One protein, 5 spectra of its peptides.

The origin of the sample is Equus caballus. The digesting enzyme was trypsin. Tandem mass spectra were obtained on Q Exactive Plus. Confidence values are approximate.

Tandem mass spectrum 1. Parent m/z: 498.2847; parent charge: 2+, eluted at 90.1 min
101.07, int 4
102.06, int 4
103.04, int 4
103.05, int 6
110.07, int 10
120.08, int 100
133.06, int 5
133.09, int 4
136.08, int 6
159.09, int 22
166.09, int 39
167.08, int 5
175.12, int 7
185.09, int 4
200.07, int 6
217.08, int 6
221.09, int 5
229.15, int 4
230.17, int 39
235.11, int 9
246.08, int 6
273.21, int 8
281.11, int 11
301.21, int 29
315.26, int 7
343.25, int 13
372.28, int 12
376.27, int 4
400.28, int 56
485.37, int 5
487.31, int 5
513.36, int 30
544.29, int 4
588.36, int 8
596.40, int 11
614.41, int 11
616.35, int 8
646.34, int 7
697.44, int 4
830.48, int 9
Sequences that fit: {"[TMT6plex]-AVLTTDF": "firm"}
Interpreted peaks: 120.08 is imm. F, 166.09 is y(1), 217.08 is TD internal, 230.17 is whole tag, 273.21 is a(1), 281.11 is y(2), 301.21 is b(1), 372.28 is a(2), 400.28 is b(2), 485.37 is a(3), 513.36 is b(3), 596.40 is b(4)-H2O, 614.41 is b(4), 830.48 is b(6)

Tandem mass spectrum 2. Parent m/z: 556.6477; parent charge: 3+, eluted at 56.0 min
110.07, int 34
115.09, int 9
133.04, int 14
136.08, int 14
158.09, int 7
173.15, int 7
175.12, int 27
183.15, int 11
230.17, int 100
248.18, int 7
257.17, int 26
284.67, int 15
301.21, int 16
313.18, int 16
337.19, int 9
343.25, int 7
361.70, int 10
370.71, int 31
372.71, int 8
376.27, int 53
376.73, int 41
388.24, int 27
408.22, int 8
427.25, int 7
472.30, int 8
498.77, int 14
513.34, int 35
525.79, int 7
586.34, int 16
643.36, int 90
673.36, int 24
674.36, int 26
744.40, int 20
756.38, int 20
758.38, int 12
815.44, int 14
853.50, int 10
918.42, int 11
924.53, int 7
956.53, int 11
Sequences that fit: {"[TMT6plex]-ASPTGPLAAC[Carbamidomethyl]HK[TMT6plex]": "firm"}
Interpreted peaks: 110.07 is imm. H, 133.04 is imm. C(cam), 230.17 is whole tag, 257.17 is y(2)++, 301.21 is b(1), 337.19 is y(3)++, 372.71 is y(4)++, 376.27 is y(1), 388.24 is b(2), 408.22 is y(5)++, 513.34 is y(2), 586.34 is b(4), 643.36 is b(5), 673.36 is y(3), 744.40 is y(4), 815.44 is y(5), 853.50 is b(7), 924.53 is b(8)

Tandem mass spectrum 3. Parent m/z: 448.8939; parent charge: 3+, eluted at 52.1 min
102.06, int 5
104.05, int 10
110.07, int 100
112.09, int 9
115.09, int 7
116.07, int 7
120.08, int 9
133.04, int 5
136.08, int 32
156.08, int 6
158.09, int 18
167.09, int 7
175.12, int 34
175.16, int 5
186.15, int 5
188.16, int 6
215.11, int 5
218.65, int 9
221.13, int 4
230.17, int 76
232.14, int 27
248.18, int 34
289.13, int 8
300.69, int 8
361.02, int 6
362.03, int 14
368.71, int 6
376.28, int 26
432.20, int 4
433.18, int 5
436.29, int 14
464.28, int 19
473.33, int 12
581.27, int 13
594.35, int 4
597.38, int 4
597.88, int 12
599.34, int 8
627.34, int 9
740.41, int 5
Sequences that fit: {"[TMT6plex]-PHYHSFDGR": "firm"}
Interpreted peaks: 110.07 is imm. H, 112.09 is imm. R-NH3, 120.08 is imm. F, 136.08 is imm. Y, 158.09 is y(1)-NH3, 175.12 is y(1), 215.11 is y(2)-NH3, 230.17 is whole tag, 232.14 is y(2), 436.29 is a(2), 464.28 is b(2), 581.27 is y(5), 599.34 is a(3), 627.34 is b(3)

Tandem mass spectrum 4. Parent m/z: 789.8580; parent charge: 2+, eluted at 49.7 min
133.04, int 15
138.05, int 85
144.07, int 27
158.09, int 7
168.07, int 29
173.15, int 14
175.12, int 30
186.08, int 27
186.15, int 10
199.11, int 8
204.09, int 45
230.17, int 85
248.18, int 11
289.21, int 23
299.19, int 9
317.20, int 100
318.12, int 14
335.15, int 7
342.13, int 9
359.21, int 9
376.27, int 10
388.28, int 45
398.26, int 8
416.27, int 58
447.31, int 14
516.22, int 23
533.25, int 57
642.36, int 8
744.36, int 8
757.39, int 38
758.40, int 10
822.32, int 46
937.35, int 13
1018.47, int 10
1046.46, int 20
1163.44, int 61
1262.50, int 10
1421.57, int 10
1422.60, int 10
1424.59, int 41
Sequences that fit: {"[TMT6plex]-SVPEDC[Carbamidomethyl]EPTC[Carbamidomethyl]R": "firm"}
Interpreted peaks: 133.04 is imm. C(cam), 158.09 is y(1)-NH3, 175.12 is y(1), 199.11 is PT internal, 230.17 is whole tag, 289.21 is a(1), 317.20 is b(1), 318.12 is y(2)-NH3, 335.15 is y(2), 342.13 is PED internal, 388.28 is a(2), 398.26 is b(2)-H2O, 416.27 is b(2), 516.22 is y(4)-NH3, 533.25 is y(4), 642.36 is b(4), 757.39 is b(5), 822.32 is y(6), 937.35 is y(7), 1018.47 is a(7), 1046.46 is b(7), 1163.44 is y(9), 1262.50 is y(10)

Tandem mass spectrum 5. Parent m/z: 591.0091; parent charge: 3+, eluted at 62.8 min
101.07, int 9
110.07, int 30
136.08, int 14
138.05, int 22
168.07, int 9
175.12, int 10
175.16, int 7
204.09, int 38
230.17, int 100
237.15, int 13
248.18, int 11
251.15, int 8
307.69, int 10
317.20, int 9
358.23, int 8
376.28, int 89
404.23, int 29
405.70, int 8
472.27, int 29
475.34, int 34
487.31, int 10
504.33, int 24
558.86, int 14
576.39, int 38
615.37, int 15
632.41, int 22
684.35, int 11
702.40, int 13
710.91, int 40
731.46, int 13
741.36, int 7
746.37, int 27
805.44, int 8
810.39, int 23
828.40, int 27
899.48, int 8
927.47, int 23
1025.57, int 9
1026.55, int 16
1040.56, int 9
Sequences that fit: {"[TMT6plex]-QNPDGSVLVQQK[TMT6plex]": "firm"}
Interpreted peaks: 101.07 is imm. Q, 230.17 is whole tag, 358.23 is b(1), 376.28 is y(1), 472.27 is b(2), 487.31 is y(2)-NH3, 504.33 is y(2), 615.37 is y(3)-NH3, 684.35 is b(4), 731.46 is y(4), 810.39 is b(6)-H2O, 828.40 is b(6), 899.48 is a(7), 927.47 is b(7), 1040.56 is b(8)

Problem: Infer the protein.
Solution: Fc gamma binding protein (FCGBP, A0A3Q2I7S8).